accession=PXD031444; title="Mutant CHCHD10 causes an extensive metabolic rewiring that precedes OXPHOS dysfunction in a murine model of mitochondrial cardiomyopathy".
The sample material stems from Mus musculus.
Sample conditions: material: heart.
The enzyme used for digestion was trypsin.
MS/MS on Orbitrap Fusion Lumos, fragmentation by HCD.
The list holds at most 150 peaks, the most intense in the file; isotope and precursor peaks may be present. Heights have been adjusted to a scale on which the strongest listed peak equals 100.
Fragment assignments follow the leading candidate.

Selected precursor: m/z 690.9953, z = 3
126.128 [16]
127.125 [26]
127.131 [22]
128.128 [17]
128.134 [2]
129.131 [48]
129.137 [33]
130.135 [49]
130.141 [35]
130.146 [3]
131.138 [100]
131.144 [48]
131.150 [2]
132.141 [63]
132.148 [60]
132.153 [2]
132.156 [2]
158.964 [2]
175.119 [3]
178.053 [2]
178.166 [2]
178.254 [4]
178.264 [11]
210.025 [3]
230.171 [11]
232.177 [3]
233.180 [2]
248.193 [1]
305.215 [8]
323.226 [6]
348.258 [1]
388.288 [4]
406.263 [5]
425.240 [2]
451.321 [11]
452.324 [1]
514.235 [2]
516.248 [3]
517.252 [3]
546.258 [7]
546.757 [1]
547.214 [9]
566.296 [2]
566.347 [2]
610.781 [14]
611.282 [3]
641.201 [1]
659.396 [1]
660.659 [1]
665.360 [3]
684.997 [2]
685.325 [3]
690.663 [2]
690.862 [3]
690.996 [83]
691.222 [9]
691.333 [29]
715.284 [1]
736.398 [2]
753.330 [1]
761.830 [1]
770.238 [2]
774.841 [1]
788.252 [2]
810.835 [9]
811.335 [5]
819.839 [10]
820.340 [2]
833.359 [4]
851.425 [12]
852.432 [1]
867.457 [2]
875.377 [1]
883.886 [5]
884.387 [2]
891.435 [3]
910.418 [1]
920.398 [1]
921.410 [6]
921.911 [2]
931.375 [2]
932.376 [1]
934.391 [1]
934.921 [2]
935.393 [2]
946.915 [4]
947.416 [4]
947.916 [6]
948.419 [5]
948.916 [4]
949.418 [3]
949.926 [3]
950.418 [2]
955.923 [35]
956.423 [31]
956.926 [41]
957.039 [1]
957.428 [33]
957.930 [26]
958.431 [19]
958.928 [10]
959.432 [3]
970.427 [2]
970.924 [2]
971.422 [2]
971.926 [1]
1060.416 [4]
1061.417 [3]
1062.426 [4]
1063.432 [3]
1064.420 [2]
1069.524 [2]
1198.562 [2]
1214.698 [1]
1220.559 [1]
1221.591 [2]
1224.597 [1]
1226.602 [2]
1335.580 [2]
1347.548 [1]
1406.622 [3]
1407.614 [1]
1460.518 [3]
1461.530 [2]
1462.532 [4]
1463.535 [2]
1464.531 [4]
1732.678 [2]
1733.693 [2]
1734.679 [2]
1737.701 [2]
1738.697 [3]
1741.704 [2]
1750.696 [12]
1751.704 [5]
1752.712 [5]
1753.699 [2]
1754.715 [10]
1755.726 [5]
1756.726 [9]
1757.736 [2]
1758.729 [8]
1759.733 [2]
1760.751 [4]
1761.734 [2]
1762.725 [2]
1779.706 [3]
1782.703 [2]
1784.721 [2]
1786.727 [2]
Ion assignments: 451.321 is y1 +K(tmtpro), 566.347 is y2 +D, 1069.524 is y7, 1220.559 is y8 +E(na), 610.781 is y8++, 1335.580 is y9 +D, 1406.622 is y10 +A, 833.359 is y12++ +C(cam)V, 406.263 is b1 +(tmtpro)-T, 566.296 is b2 +C(cam), 665.360 is b3 +V, 736.398 is b4 +A, 851.425 is b5 +D, 684.997 is parent-H2O+++, 685.325 is parent-NH3+++, 690.996 is parent+++, 305.215 is cleaved tag, 126.128 is reporter, 127.125 is reporter, 127.131 is reporter, 128.128 is reporter, 128.134 is reporter, 129.131 is reporter, 129.137 is reporter, 130.135 is reporter, 130.141 is reporter, 130.146 is reporter, 131.138 is reporter, 131.144 is reporter, 131.150 is reporter, 132.141 is reporter, 132.148 is reporter, 132.153 is reporter, 452.324 is y1 isotope, 611.282 is y8++ isotope, 691.333 is parent+++ isotope, 852.432 is b5 isotope, 1407.614 is y10 isotope
Best match: (tmtpro)-TC(cam)VADESAANC(cam)DK(tmtpro) with a sodium ion in place of a proton (+21.982 Da); the site is not settled
Probability: 90%
Next best: none
Protein match: Albumin (Alb, P07724); Location: 76-88; Species: Mus musculus; Observed mass: 2069.964 Da